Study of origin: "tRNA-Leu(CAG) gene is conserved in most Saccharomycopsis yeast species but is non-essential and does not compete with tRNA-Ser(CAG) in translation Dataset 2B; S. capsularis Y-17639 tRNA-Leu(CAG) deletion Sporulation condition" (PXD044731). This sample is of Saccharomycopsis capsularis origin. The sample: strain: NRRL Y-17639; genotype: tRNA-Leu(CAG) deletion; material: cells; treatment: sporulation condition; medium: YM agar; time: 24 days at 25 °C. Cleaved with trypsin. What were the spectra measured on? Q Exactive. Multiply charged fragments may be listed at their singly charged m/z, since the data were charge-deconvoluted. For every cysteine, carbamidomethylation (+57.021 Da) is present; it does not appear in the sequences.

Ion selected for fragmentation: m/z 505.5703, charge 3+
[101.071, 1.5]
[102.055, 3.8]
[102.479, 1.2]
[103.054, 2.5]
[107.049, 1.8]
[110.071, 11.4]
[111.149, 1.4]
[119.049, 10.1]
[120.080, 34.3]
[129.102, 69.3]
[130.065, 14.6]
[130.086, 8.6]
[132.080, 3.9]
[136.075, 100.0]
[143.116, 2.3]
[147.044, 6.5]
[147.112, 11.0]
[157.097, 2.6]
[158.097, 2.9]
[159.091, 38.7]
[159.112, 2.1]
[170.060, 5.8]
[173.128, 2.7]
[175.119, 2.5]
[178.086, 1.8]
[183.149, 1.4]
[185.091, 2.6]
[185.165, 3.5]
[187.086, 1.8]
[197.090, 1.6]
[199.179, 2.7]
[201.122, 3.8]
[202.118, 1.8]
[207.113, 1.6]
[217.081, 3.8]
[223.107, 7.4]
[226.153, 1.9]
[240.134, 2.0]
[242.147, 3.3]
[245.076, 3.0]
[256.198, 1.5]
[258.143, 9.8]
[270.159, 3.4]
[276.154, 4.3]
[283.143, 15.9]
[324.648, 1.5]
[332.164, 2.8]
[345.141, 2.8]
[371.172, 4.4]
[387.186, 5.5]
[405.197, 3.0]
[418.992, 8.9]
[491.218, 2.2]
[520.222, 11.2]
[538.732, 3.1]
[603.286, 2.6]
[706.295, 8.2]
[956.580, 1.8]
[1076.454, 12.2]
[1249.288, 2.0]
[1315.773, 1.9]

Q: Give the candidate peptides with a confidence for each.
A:
  YFKPSWWDEEK 0.99

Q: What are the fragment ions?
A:
102.055 imm(E)
120.080 imm(F)
129.102 y1-H2O
130.065 y2-NH3++
130.086 y1-NH3
136.075 imm(Y)
147.112 y1
157.097 int(PS-CO)
159.091 imm(W)
185.091 int(PS)
217.081 int(DE-CO)
226.153 int(KP)
245.076 int(DE)
258.143 y2-H2O
276.154 y2
283.143 a2
345.141 y5-NH3++
371.172 int(PSW)
387.186 y3-H2O
405.197 y3
520.222 y4
538.732 y8++
706.295 y5
1076.454 y8

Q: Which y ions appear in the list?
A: y1, y2, y3, y4, y5 and y8.

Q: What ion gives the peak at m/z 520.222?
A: m/z 520.222 = y4; the last 4 residues (DEEK), charge 1+.

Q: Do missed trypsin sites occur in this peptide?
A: It has none.